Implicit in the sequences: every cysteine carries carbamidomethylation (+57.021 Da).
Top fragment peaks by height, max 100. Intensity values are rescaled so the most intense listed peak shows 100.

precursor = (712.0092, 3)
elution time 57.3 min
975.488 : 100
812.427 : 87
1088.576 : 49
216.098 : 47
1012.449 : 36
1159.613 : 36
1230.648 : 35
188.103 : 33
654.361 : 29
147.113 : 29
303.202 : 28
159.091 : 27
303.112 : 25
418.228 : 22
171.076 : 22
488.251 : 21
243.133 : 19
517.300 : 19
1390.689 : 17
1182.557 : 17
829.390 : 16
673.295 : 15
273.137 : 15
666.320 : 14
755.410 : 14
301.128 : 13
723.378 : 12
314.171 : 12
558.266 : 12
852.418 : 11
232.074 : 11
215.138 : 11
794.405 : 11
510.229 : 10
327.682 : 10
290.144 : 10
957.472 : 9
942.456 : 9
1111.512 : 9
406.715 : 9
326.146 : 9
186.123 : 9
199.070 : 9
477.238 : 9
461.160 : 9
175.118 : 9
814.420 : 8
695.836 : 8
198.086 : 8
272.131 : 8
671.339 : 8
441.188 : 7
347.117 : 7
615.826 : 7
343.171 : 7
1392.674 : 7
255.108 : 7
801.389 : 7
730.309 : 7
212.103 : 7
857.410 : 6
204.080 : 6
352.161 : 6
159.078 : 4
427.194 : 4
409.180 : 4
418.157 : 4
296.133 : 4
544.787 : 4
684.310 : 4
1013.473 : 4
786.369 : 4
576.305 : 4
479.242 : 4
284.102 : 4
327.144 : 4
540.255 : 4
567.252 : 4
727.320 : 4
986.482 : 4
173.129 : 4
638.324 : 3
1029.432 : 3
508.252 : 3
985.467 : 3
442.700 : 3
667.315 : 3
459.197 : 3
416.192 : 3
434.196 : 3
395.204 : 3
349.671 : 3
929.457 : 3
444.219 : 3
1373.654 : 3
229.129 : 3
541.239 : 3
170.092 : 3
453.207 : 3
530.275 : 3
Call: NTGK[Carbamyl]NWCAALYGTHVDGVK
Chance of being right: 0.90
Other possibilities: none
Chemical formula: C92H140N28O29S
Mass error: -0.2 ppm
Backbone bonds with an ion: 15 of 18
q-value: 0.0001
Protein match: Uncharacterized protein (DPMN_101509, A0A9D4R964)
Residues: 111-129
Annotated peaks: 975.488: y_9 | 812.427: y_8 | 1088.576: y_10 | 216.098: b_2 | 1159.613: y_11 | 1230.648: y_12 | 188.103: a_2 | 654.361: y_6 | 147.113: y_1 | 303.202: y_3 | 159.091: W immonium | 303.112: CAA internal | 418.228: y_4 | 488.251: y_9^2 | 517.300: y_5 | 1390.689: y_13 | 273.137: NW-CO internal | 755.410: y_7 | 301.128: NW internal | 558.266: b_5 | 232.074: CA internal | 794.405: y_8-H2O | 327.682: y_6^2 | 957.472: y_9-H2O | 406.715: y_8^2 | 199.070: b_2-NH3 | 461.160: NWC internal | 695.836: y_13^2 | 198.086: b_2-H2O | 347.117: WC internal | 615.826: y_12^2 | 343.171: GK[Carbamyl]N internal | 255.108: b_3-H2O | 204.080: CA-CO internal | 352.161: HVD internal | 159.078: TG internal | 427.194: b_4-NH3 | 409.180: HVDG internal | 418.157: WCA internal | 296.133: GTH internal | 544.787: y_10^2 | 479.242: y_9-H2O^2 | 540.255: b_5-H2O | 727.320: b_6-NH3 | 1029.432: b_9-NH3 | 985.467: b_18-H2O^2 | 459.197: YGTH internal | 395.204: GTHV internal | 444.219: b_4 | 1373.654: y_13-NH3 | 229.129: GK[Carbamyl] internal | 541.239: b_5-NH3 | 453.207: THVD internal

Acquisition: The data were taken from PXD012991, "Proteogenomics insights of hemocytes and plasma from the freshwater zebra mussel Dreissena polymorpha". Organism: Dreissena polymorpha. enzyme=trypsin. Recorded on Q Exactive.